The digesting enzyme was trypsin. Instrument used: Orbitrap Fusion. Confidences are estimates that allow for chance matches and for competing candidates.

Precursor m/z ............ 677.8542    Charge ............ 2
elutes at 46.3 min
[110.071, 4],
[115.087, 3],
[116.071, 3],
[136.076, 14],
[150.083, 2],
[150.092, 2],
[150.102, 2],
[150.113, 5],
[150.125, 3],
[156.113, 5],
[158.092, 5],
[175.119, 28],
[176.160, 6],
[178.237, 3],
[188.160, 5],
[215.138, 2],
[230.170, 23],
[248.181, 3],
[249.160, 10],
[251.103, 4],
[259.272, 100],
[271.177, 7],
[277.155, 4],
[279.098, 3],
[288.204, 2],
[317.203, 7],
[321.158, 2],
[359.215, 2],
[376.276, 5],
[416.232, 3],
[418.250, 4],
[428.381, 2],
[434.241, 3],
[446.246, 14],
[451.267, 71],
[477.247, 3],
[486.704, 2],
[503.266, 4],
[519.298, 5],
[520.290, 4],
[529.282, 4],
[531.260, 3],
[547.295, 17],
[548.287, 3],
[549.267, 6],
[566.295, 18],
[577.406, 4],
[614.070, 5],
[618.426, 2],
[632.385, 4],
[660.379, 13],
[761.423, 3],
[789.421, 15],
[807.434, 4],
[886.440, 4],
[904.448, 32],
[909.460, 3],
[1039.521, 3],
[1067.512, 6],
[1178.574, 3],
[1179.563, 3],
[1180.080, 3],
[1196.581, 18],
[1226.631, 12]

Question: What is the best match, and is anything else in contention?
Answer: [+229.1629]-SETLEN[+0.9840]YIR
P(correct): 99%
Next best: n/a

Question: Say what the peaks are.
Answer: {"136.076": "imm(Y)", "158.092": "y1-NH3", "175.119": "y1", "215.138": "internal TL", "230.170": "whole tag", "249.160": "internal YI-CO", "251.103": "internal N[+0.9840]Y-CO", "271.177": "y2-NH3", "277.155": "internal YI", "279.098": "internal N[+0.9840]Y", "288.204": "y2", "317.203": "b1", "418.250": "a2", "434.241": "y3-NH3", "446.246": "b2", "451.267": "y3", "519.298": "a3", "529.282": "b3-H2O", "547.295": "b3", "548.287": "y4-H2O", "549.267": "y4-NH3", "566.295": "y4", "632.385": "a4", "660.379": "b4", "761.423": "a5", "789.421": "b5", "886.440": "b6-H2O", "904.448": "b6", "1039.521": "a7", "1067.512": "b7"}